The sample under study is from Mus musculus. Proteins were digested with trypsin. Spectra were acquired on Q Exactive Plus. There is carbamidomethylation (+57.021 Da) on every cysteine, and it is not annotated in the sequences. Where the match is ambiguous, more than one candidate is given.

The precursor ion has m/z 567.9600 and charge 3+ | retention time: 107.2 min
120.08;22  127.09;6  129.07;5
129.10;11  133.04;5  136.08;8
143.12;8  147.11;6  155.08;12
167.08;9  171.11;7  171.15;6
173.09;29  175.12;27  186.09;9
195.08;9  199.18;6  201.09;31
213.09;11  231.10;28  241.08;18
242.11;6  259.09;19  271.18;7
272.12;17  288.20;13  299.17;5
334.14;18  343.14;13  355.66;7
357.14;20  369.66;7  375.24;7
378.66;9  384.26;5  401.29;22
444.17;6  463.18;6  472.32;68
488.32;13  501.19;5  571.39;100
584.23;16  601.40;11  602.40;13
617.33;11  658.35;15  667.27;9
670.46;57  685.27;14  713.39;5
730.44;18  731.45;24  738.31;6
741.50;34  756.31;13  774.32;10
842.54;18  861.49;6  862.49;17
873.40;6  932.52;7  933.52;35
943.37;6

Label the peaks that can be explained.
mz,ion
175.12,y1
288.20,y2
401.29,y3
472.32,y4
571.39,y5
670.46,y6
741.50,y7
842.54,y8
259.09,b2
271.18,y2-NH3
384.26,y3-NH3
713.39,y15-H2O²⁺
241.08,b2-H2O
943.37,b10-H2O
231.10,a2
127.09,int. PG-CO
143.12,int. AV-CO
155.08,int. PG
171.11,int. AV
173.09,int. TA
242.11,int. PGS
357.14,int. PGSD
444.17,int. PGSDS
501.19,int. PGSDSG

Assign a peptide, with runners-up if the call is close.
EEPGSDSGTTAVVALIR
Estimated probability: 99%
Further peaks fit a co-eluting peptide: AEAMEILLSR (2+, m/z 566.81): b2 201.09, b3 272.12, y3 375.24, y4 488.32, y5 601.40, y6 730.44, y7 861.49, y8 932.52